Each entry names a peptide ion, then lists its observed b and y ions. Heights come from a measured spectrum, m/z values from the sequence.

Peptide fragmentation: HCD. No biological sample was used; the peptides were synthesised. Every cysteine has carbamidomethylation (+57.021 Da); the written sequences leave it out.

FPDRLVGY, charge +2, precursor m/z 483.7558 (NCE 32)
m/z:182.081, height:45, assignment:y1+
m/z:239.103, height:34, assignment:y2+
m/z:245.128, height:3, assignment:b2+
m/z:258.632, height:2, assignment:b4++
m/z:315.174, height:4, assignment:b5++
m/z:338.171, height:2, assignment:y3+
m/z:393.219, height:2, assignment:b7++
m/z:410.222, height:69, assignment:y7++
m/z:516.257, height:7, assignment:b4+
m/z:607.356, height:10, assignment:y5+
m/z:629.341, height:10, assignment:b5+
m/z:722.383, height:46, assignment:y6+
m/z:728.409, height:18, assignment:b6+
m/z:785.430, height:12, assignment:b7+
m/z:819.436, height:100, assignment:y7+

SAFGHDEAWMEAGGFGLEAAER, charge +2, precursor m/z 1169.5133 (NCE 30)
m/z:175.119, height:39, assignment:y1+
m/z:304.162, height:16, assignment:y2+
m/z:375.199, height:24, assignment:y3+
m/z:446.236, height:50, assignment:y4+
m/z:500.225, height:48, assignment:b5+
m/z:575.278, height:16, assignment:y5+
m/z:615.252, height:68, assignment:b6+
m/z:744.295, height:63, assignment:b7+
m/z:745.384, height:21, assignment:y7+
m/z:797.325, height:25, assignment:b15++
m/z:815.332, height:100, assignment:b8+
m/z:892.452, height:9, assignment:y8+
m/z:949.474, height:25, assignment:y9+
m/z:988.434, height:33, assignment:y18++
m/z:1001.411, height:50, assignment:b9+
m/z:1006.495, height:85, assignment:y10+
m/z:1016.945, height:20, assignment:y19++
m/z:1077.532, height:87, assignment:y11+
m/z:1090.479, height:21, assignment:y20++
m/z:1132.452, height:24, assignment:b10+
m/z:1206.575, height:77, assignment:y12+
m/z:1261.494, height:19, assignment:b11+
m/z:1332.531, height:16, assignment:b12+
m/z:1337.615, height:88, assignment:y13+
m/z:1523.695, height:70, assignment:y14+
m/z:1594.732, height:39, assignment:y15+
m/z:1723.774, height:6, assignment:y16+
m/z:1838.801, height:14, assignment:y17+

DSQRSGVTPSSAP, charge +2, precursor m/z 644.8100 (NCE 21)
m/z:116.071, height:55, assignment:y1+
m/z:187.108, height:15, assignment:y2+
m/z:274.140, height:4, assignment:y3+
m/z:416.201, height:1, assignment:b8++
m/z:458.225, height:39, assignment:y5+
m/z:487.226, height:4, assignment:b4+
m/z:508.244, height:6, assignment:b10++
m/z:551.760, height:18, assignment:b11++
m/z:559.272, height:15, assignment:y6+
m/z:574.258, height:2, assignment:b5+
m/z:587.278, height:100, assignment:b12++
m/z:730.348, height:22, assignment:b7+
m/z:802.394, height:2, assignment:y9+
m/z:831.396, height:51, assignment:b8+
m/z:1015.480, height:5, assignment:b10+
m/z:1102.512, height:14, assignment:b11+
m/z:1173.549, height:58, assignment:b12+

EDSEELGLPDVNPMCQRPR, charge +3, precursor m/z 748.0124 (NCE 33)
m/z:175.119, height:22, assignment:y1+
m/z:245.077, height:8, assignment:b2+
m/z:272.172, height:16, assignment:y2+
m/z:332.109, height:3, assignment:b3+
m/z:472.731, height:10, assignment:y7++
m/z:579.287, height:52, assignment:y9++
m/z:685.327, height:94, assignment:y11++
m/z:741.869, height:12, assignment:y12++
m/z:770.380, height:100, assignment:y13++
m/z:826.922, height:46, assignment:y14++
m/z:891.443, height:24, assignment:y15++
m/z:944.455, height:3, assignment:y7+
m/z:955.964, height:9, assignment:y16++
m/z:999.480, height:15, assignment:y17++
m/z:1034.459, height:4, assignment:b18++

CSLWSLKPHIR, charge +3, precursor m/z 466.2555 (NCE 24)
m/z:175.119, height:9, assignment:y1+
m/z:248.070, height:32, assignment:b2+
m/z:261.661, height:26, assignment:y4++
m/z:325.708, height:9, assignment:y5++
m/z:361.154, height:18, assignment:b3+
m/z:382.250, height:9, assignment:y6++
m/z:425.262, height:6, assignment:y3+
m/z:425.767, height:59, assignment:y7++
m/z:518.806, height:100, assignment:y8++
m/z:522.315, height:94, assignment:y4+
m/z:547.233, height:3, assignment:b4+
m/z:575.348, height:88, assignment:y9++
m/z:618.864, height:56, assignment:y10++
m/z:634.265, height:3, assignment:b5+
m/z:650.410, height:9, assignment:y5+
m/z:763.494, height:3, assignment:y6+
m/z:850.526, height:9, assignment:y7+

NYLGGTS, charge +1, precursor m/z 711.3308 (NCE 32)
m/z:207.098, height:6, assignment:y2+
m/z:264.119, height:4, assignment:y3+
m/z:278.114, height:100, assignment:b2+
m/z:321.140, height:3, assignment:y4+
m/z:391.198, height:97, assignment:b3+
m/z:434.225, height:21, assignment:y5+
m/z:448.219, height:5, assignment:b4+
m/z:505.241, height:4, assignment:b5+
m/z:597.288, height:2, assignment:y6+
m/z:606.288, height:4, assignment:b6+

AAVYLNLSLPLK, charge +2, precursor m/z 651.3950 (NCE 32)
m/z:143.081, height:18, assignment:b2+
m/z:147.113, height:13, assignment:y1+
m/z:242.150, height:42, assignment:b3+
m/z:260.197, height:6, assignment:y2+
m/z:357.250, height:100, assignment:y3+
m/z:405.213, height:8, assignment:b4+
m/z:470.334, height:15, assignment:y4+
m/z:518.297, height:3, assignment:b5+
m/z:557.366, height:22, assignment:y5+
m/z:632.340, height:2, assignment:b6+
m/z:670.450, height:13, assignment:y6+
m/z:745.424, height:3, assignment:b7+
m/z:784.493, height:44, assignment:y7+
m/z:897.577, height:42, assignment:y8+
m/z:1060.640, height:40, assignment:y9+
m/z:1159.708, height:6, assignment:y10+

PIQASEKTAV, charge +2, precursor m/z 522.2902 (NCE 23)
m/z:118.086, height:11, assignment:y1+
m/z:189.123, height:14, assignment:y2+
m/z:211.144, height:57, assignment:b2+
m/z:339.203, height:50, assignment:b3+
m/z:410.240, height:17, assignment:b4+
m/z:428.232, height:24, assignment:b8++
m/z:463.751, height:37, assignment:b9++
m/z:634.341, height:20, assignment:y6+
m/z:705.378, height:48, assignment:y7+
m/z:833.436, height:100, assignment:y8+
m/z:855.457, height:14, assignment:b8+

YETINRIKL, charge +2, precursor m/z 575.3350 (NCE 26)
m/z:132.102, height:3, assignment:y1+
m/z:260.197, height:21, assignment:y2+
m/z:293.113, height:56, assignment:b2+
m/z:373.281, height:2, assignment:y3+
m/z:389.198, height:3, assignment:b6++
m/z:394.161, height:19, assignment:b3+
m/z:429.282, height:37, assignment:y7++
m/z:493.803, height:16, assignment:y8++
m/z:507.245, height:2, assignment:b4+
m/z:509.788, height:28, assignment:b8++
m/z:529.382, height:4, assignment:y4+
m/z:643.425, height:29, assignment:y5+
m/z:756.509, height:25, assignment:y6+
m/z:777.389, height:12, assignment:b6+
m/z:857.557, height:100, assignment:y7+
m/z:890.473, height:38, assignment:b7+
m/z:986.599, height:16, assignment:y8+
m/z:1018.568, height:4, assignment:b8+